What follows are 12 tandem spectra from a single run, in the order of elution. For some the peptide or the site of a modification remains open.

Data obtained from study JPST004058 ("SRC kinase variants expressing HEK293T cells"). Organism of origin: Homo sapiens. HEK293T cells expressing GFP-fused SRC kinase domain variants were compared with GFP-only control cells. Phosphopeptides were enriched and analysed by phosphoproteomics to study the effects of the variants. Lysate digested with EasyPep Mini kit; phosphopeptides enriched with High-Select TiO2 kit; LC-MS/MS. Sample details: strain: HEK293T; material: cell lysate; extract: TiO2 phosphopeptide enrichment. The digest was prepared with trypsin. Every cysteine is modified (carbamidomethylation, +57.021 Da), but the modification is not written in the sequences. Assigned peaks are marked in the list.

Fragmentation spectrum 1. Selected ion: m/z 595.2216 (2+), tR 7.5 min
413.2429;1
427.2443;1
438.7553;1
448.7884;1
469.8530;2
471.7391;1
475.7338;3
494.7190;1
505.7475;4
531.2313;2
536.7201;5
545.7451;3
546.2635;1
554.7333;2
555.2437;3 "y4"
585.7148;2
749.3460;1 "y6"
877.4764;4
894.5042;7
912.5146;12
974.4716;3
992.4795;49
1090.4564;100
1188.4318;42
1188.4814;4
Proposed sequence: DS[Phospho]ASPPGRS[Phospho]R, probability 55%

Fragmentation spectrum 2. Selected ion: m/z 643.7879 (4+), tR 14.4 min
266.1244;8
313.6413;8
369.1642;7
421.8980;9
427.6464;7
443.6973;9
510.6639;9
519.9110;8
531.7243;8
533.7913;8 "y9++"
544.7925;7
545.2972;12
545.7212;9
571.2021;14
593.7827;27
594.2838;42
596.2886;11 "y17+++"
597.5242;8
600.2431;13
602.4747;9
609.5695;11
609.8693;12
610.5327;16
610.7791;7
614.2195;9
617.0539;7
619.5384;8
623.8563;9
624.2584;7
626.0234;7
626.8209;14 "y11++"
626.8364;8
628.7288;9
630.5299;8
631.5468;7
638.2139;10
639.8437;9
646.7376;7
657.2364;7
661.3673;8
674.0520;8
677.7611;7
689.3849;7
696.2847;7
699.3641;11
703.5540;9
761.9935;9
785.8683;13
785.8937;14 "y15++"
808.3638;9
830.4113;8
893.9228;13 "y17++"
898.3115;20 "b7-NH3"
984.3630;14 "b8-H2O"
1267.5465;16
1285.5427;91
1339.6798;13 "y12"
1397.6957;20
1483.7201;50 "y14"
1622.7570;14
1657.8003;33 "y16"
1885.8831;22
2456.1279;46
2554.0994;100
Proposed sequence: QQQHS[Phospho]PESSSGSADVHSVSERPR, probability 90%
Calculated mass: 2571.1099 Da
Mass error: +4.9 ppm
Share of listed intensity explained: 20%
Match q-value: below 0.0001
Protein: Probable E3 ubiquitin-protein ligase HERC1 (HERC1, Q15751)
Residues whose order the peaks leave open: Q1-P6, S10-G11, A13-D14, V15-R23

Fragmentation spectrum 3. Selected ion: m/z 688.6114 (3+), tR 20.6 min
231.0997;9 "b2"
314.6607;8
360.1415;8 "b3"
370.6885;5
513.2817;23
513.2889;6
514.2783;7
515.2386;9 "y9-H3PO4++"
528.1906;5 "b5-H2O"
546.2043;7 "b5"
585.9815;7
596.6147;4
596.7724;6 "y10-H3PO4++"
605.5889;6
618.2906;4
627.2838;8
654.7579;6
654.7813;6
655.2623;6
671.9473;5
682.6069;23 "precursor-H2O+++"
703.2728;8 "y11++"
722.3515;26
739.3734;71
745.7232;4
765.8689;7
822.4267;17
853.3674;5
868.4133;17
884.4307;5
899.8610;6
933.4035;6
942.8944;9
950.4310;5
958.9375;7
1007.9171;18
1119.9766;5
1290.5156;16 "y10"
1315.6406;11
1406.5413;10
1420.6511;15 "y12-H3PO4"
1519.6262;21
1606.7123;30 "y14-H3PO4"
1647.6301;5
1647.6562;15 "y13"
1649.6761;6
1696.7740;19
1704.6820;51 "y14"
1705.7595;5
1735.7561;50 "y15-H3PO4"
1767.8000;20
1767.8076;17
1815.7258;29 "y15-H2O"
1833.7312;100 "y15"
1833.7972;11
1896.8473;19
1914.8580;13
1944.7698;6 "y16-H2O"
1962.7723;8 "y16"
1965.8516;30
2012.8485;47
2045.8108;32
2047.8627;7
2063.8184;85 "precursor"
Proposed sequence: TEEGEIDYS[Phospho]AEEGENRR, probability 95%
Calculated mass: 2062.8117 Da
Mass error: +0.3 ppm
Share of listed intensity explained: 45%
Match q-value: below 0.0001
Protein: Heterogeneous nuclear ribonucleoprotein L-like (HNRNPLL, Q8WVV9)
Residues whose order the peaks leave open: Y8-R17

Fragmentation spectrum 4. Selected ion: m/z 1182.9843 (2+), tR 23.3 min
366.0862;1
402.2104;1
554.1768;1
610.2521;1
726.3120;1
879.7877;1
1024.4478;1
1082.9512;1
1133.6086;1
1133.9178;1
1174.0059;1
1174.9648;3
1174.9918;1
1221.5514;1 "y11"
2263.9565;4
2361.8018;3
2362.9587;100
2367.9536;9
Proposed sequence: NSIQNQESY[Phospho]EDGPCTITSNK, probability 20%; alternatively NSIQNQES[Phospho]YEDGPCTITSNK, probability 15%; alternatively NS[Phospho]IQNQESYEDGPCTITSNK, probability 15%

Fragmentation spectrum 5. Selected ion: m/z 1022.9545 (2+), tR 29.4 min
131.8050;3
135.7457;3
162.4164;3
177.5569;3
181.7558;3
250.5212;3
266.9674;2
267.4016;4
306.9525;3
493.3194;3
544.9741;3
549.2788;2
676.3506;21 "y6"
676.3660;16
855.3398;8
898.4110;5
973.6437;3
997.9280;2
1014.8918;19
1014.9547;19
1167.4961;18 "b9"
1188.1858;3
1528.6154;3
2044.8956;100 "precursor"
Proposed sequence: Y[Phospho]MLTHQELASDGEIETK, probability 25%; alternatively YMLTHQELAS[Phospho]DGEIETK, probability 15%; alternatively YMLT[Phospho]HQELASDGEIETK, probability 15%

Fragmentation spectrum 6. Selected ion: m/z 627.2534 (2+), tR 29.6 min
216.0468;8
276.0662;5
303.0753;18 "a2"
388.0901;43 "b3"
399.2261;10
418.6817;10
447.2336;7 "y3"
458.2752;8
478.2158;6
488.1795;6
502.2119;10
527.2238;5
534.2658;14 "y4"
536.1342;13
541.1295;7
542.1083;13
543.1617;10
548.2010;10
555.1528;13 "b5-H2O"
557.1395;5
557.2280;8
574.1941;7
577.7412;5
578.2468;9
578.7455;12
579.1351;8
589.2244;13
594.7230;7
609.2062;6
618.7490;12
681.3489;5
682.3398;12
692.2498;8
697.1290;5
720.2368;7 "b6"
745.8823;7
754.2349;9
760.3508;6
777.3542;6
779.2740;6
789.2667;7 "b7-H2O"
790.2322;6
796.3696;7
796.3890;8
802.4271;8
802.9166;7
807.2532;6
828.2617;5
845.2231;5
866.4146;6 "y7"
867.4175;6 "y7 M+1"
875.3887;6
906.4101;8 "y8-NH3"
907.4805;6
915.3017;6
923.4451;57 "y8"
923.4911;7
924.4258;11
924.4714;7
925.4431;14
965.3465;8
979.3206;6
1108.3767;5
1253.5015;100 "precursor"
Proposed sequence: SY[Phospho]GANFSWNK, probability 95%
Calculated mass: 1252.4914 Da
Mass error: +0.7 ppm
Share of listed intensity explained: 41%
Protein: NADH dehydrogenase [ubiquinone] iron-sulfur protein 4, mitochondrial (NDUFS4, O43181)
Residues whose order the peaks leave open: S1-Y2, A4-F6, W8-K10

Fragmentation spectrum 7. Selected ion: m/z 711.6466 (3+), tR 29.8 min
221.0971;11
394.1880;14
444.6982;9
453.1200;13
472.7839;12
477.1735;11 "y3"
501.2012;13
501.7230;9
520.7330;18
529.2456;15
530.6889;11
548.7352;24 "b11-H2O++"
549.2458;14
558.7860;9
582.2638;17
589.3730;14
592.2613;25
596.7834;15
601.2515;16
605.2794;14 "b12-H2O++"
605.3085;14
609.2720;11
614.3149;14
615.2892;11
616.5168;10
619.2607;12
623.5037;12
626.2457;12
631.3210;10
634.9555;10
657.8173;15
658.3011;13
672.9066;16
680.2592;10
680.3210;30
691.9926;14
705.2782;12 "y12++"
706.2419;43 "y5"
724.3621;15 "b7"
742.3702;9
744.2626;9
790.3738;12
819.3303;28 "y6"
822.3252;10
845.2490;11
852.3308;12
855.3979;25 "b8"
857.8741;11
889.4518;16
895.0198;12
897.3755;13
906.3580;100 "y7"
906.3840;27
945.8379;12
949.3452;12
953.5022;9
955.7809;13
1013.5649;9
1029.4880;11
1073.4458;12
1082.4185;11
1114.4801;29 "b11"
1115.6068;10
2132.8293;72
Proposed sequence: IIHGSESMDSGISLDNSY[Phospho]K, probability 90%
Calculated mass: 2131.9133 Da
Mass error: +2.2 ppm
Share of listed intensity explained: 28%
Protein: Caspase-3 (CASP3, P42574)
Residues whose order the peaks leave open: I1-S7, D9-G11, D15-N16, S17-K19

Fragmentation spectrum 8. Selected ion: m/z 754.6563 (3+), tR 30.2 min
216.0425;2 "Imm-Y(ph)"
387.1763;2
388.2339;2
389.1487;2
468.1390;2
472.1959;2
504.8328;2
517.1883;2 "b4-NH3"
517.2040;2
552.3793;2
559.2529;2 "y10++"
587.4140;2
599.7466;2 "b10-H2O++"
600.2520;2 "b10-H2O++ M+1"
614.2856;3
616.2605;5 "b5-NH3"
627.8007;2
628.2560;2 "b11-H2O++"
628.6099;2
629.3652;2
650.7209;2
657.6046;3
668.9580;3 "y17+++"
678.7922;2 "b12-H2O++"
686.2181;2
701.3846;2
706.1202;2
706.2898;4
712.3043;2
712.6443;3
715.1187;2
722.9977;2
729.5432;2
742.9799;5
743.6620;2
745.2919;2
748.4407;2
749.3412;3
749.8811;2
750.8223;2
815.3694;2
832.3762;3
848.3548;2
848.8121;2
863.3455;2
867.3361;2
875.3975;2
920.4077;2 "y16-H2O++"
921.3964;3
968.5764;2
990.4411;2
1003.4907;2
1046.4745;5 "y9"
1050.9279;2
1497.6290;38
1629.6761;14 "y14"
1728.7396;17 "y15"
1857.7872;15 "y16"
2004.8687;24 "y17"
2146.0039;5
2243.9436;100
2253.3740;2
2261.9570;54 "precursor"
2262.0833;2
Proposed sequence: QEFEVMEDHAGTY[Phospho]GLGDRK, probability 90%
Calculated mass: 2260.9460 Da
Mass error: +0.5 ppm
Share of listed intensity explained: 39%
Protein: Microtubule-associated protein tau (MAPT, P10636)
Residues whose order the peaks leave open: Q1-E2, M6-H9, G11-K19

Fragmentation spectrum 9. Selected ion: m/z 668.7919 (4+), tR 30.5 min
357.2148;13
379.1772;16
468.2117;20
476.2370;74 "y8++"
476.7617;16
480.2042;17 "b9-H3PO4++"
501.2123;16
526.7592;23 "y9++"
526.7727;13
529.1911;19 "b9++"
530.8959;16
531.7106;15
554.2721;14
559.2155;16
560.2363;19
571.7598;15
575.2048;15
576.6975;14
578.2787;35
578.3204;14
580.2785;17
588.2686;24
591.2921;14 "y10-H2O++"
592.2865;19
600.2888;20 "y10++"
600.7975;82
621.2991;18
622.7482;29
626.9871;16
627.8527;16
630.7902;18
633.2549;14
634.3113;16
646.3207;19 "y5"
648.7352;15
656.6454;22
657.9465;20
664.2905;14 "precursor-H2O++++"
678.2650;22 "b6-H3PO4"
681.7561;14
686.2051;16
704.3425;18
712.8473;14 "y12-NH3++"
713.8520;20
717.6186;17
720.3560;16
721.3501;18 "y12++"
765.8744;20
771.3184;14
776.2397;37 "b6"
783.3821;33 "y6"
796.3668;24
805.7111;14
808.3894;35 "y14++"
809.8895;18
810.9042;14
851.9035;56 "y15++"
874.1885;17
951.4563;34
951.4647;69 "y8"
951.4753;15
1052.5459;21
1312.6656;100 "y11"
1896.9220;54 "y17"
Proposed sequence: TSS[Phospho]PRS[Phospho]PPSSSEIFTPAHEENVR, probability 40%; alternatively TS[Phospho]S[Phospho]PRSPPSSSEIFTPAHEENVR, probability 25%; alternatively TS[Phospho]SPRS[Phospho]PPSSSEIFTPAHEENVR, probability 10%; alternatively T[Phospho]SS[Phospho]PRSPPSSSEIFTPAHEENVR, probability 5%
Protein: Mapk-regulated corepressor-interacting protein 1 (MCRIP1, C9JLW8)

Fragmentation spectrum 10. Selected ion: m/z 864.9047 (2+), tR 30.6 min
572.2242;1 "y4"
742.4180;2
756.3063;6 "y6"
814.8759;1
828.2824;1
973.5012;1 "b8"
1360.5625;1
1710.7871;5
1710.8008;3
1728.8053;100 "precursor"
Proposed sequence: KLQLEETMPSPY[Phospho]GR, probability 50%; alternatively KLQLEETMPS[Phospho]PYGR, probability 10%

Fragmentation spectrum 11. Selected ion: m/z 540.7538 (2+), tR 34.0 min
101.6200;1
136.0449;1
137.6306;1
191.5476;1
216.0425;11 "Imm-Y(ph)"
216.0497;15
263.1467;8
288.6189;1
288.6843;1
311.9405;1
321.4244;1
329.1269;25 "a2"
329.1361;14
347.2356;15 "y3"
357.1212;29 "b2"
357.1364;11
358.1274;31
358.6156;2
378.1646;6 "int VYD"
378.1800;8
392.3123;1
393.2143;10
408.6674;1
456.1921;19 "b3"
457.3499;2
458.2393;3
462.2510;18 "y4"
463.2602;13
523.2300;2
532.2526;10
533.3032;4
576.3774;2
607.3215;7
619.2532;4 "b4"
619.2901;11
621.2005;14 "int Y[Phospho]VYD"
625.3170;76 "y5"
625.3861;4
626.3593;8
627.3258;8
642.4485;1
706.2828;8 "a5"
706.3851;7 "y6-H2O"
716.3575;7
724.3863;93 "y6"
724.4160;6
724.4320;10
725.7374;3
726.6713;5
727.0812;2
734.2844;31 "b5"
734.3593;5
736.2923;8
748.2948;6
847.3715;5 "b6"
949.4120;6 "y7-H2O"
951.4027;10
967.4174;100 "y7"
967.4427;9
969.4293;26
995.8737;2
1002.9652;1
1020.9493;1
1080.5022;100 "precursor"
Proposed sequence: LY[Phospho]VYDLSK, probability 99%
Calculated mass: 1079.4940 Da
Mass error: -0.9 ppm
Share of listed intensity explained: 66%
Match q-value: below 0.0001
Protein: Desumoylating isopeptidase 1 (DESI1, Q6ICB0)
Residues whose order the peaks leave open: S7-K8

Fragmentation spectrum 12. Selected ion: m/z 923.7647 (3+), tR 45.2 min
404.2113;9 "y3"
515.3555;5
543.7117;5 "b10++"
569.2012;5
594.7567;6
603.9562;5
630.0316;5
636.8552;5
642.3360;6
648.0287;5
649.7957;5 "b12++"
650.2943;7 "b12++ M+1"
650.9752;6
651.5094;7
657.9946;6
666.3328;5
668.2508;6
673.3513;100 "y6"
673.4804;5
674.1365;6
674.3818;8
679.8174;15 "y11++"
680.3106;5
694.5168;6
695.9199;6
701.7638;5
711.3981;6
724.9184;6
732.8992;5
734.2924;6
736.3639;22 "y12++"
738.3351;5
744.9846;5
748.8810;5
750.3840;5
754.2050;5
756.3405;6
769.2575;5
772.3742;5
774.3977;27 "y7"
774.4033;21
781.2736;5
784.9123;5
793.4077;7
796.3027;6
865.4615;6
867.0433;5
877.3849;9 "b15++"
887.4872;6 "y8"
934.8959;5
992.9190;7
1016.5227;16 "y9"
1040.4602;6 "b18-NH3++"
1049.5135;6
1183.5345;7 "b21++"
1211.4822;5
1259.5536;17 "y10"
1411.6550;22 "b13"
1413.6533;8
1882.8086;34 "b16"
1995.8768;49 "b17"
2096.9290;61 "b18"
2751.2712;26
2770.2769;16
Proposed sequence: KPEDSPSDDDVLIVY[Phospho]ELTPTAEQK, probability 90%
Calculated mass: 2768.2681 Da
Mass error: +1.5 ppm
Share of listed intensity explained: 58%
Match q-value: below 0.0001
Protein: E3 SUMO-protein ligase RanBP2 (RANBP2, P49792)
Residues whose order the peaks leave open: K1-D10, V11-L12, P19-A21, E22-K24